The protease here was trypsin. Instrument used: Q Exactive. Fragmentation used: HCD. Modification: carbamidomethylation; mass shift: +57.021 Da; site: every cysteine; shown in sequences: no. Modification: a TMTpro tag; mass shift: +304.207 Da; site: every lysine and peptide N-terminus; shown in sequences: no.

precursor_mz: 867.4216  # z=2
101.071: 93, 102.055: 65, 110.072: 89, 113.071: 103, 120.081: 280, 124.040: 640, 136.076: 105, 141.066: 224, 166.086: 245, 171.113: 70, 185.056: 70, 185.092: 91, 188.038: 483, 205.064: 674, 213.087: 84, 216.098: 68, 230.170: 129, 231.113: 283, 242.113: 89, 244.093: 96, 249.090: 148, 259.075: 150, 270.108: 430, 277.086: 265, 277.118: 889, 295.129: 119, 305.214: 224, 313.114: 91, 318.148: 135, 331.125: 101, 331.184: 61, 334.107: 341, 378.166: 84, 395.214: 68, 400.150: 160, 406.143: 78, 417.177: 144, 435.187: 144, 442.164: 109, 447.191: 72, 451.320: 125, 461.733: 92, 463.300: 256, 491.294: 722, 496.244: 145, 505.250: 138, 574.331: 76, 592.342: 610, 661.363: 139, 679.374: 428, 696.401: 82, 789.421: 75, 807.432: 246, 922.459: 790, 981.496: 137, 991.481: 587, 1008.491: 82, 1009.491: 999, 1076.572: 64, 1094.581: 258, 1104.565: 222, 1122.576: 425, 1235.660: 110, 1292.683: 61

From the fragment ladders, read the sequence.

The precursor ion (m/z 867.4216, charge 2+) has a neutral mass of 1732.829 Da.

y series, read from the C-terminus, beginning at water plus a proton (19.018):
y1 166.086: +147.068 = F
y2 295.129: +129.043 = E
y3 442.164: +147.035 = M(+15.99)
From: last y ion; to: whole peptide (MH+); difference: 1291.67 = an open gap

The b ladder begins at 1.007 (a proton) and is read from the N-terminus:
b1 491.294: +490.287 = W with the terminal +304.21
b2 592.342: +101.048 = T
b3 679.374: +87.032 = S
b4 807.432: +128.058 = Q
b5 922.459: +115.027 = D
b6 1009.491: +87.032 = S
b7 1122.576: +113.085 = L/I
b8 1235.660: +113.084 = L/I
b9 1292.683: +57.023 = G
Last b ion to MH+ minus water: 423.14 = an open gap

Peptide: WTSQDSLLGM[Oxidation]EF | calculated mass: 1732.830 Da. Caveat: nothing in these steps tells L from I.

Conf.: 0.99
Matched peaks:
- imm. Q, 101.07
- imm. E, 102.06
- imm. F, 120.08
- y1, 166.09
- LG internal, 171.11
- GM[Oxidation] internal, 205.06
- SQ internal, 216.10
- QD internal, 244.09
- M[Oxidation]E-CO internal, 249.09
- M[Oxidation]E-H2O internal, 259.08
- M[Oxidation]E internal, 277.09
- y2-H2O, 277.12
- y2, 295.13
- tag ion, 305.21
- SQD-H2O internal, 313.11
- LGM[Oxidation] internal, 318.15
- SQD internal, 331.13
- GM[Oxidation]E internal, 334.11
- y3-CH4SO, 378.17
- y4-CH4SO, 435.19
- y3, 442.16
- LGM[Oxidation]E internal, 447.19
- a1, 463.30
- b1, 491.29
- b2-H2O, 574.33
- b2, 592.34
- b3-H2O, 661.36
- b3, 679.37
- b4-H2O, 789.42
- b4, 807.43
- b5, 922.46
- a6, 981.50
- b6-H2O, 991.48
- b6, 1009.49
- a7, 1094.58
- b7-H2O, 1104.57
- b7, 1122.58
- b8, 1235.66
- b9, 1292.68